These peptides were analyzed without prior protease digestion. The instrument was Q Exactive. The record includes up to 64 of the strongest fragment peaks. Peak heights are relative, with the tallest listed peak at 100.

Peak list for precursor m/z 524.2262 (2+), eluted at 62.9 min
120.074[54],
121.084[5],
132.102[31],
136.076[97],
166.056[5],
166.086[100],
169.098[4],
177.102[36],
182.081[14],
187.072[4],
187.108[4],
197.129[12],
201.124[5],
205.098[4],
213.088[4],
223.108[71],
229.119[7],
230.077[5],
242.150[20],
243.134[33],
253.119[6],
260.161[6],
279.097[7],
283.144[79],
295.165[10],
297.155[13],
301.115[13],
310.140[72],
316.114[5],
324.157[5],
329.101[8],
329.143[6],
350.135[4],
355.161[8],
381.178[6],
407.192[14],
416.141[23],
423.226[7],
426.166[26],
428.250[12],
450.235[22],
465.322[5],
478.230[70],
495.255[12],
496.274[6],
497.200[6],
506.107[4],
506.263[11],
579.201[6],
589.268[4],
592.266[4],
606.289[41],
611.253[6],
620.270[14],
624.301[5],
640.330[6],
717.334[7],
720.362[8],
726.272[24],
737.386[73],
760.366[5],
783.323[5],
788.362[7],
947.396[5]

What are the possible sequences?
FYDANDVGF
P(correct): 0.99

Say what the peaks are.
- y1, 166.086
- y2, 223.108
- b3, 426.166
- b4, 497.200
- b6, 726.272
- y2-H2O, 205.098
- a2, 283.144
- internal DAN, 301.115
- internal NDV, 329.143
- internal YDA, 350.135
- internal DAND, 416.141
- Y immonium, 136.076
Probably mixed in: FYPPDPAQL [z=2] - y1 132.102, y2 260.161, y4 428.250, b5 620.270, y6 640.330, y7 737.386, b7 788.362